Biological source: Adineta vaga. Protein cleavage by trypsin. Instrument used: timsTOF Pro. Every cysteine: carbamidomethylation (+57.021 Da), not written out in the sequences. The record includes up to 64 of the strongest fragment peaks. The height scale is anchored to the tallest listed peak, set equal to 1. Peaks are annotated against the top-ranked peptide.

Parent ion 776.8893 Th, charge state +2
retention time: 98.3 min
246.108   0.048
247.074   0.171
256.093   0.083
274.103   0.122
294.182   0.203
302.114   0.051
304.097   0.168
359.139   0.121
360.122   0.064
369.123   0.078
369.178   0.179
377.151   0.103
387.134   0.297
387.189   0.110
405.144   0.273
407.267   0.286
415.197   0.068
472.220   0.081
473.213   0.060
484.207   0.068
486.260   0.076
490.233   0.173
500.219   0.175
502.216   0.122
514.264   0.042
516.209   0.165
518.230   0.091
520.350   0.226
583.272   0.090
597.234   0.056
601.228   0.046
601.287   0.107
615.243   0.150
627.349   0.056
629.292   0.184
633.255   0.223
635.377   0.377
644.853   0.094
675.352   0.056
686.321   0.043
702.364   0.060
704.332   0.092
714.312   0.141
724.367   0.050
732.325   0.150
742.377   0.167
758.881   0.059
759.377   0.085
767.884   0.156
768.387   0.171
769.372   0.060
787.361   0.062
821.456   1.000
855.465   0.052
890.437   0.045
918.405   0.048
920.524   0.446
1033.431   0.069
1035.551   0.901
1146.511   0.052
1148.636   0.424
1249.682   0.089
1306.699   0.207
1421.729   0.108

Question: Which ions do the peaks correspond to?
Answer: 294.18 y2+ +FK; 407.27 y3+ +L; 520.35 y4+ +I; 635.38 y5+ +D; 821.46 y6+ +W; 920.52 y7+ +V; 1035.55 y8+ +D; 1148.64 y9+ +L; 1249.68 y10+ +T; 1306.70 y11+ +G; 1421.73 y12+ +D; 247.07 b2+ +MD; 304.10 b3+ +G; 405.14 b4+ +T; 518.23 b5+ +L; 633.26 b6+ +D; 732.33 b7+ +V; 918.41 b8+ +W; 1033.43 b9+ +D; 1146.51 b10+ +I; 644.85 y11-H2O++; 702.36 y12-H2O++; 387.13 b4-H2O+; 500.22 b5-H2O+; 615.24 b6-H2O+; 714.31 b7-H2O+; 377.15 a4+; 490.23 a5+; 704.33 a7+; 767.88 precursor-H2O++; 256.09 internal DGT-H2O; 274.10 internal DGT; 302.11 internal WD; 387.19 internal DGTL; 415.20 internal WDI; 514.26 internal LDVW; 516.21 internal DVWD; 768.39 precursor-H2O++ isotope

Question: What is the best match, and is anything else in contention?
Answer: MDGTLDVWDILFK, 99%